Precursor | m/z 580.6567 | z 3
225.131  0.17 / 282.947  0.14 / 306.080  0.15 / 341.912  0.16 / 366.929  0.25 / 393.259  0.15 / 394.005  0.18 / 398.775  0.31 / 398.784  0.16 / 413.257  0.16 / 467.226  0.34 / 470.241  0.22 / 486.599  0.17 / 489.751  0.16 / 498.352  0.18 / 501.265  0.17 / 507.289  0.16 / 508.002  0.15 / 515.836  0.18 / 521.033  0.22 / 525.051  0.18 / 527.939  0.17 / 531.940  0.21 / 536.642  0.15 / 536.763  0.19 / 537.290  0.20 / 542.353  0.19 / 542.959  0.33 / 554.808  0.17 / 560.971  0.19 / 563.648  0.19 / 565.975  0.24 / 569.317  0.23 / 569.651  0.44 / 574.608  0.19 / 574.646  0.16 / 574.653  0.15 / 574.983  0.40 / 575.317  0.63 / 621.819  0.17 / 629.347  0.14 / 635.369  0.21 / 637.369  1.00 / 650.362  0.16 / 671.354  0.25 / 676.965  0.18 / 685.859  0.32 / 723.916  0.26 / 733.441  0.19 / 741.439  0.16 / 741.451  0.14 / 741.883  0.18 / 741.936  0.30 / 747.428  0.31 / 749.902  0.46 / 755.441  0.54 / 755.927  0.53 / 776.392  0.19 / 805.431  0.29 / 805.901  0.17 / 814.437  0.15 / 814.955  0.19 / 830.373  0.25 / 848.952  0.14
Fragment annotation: y4 at 467.23 | y7 at 830.37 | y9(2+) at 536.76 | y11(2+) at 621.82 | y12(2+) at 685.86 | y13(2+) at 749.90 | y14(3+) at 542.96 | b7(2+) at 398.78 | b11(2+) at 637.37 | b13(2+) at 755.44 | y14-NH3(2+) at 805.43 | precursor-H2O(3+) at 574.65 | precursor-NH3(3+) at 574.98 | precursor-NH3(3+)+i at 575.32
Top candidate: IQKKAVKNFTDVHPD
Estimated confidence: firm
PTMs: none
Error: +6.7 ppm
Intensity explained: 35%
Bond coverage: 9 of 14
Organism: Mus musculus

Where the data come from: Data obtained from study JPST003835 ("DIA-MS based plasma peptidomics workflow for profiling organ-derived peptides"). This one is from Mus musculus. Conditions of this sample: material: liver; extract: endogenous peptide extract. The peptides under study were measured in the absence of a protease digestion step. Source instrument: timsTOF HT.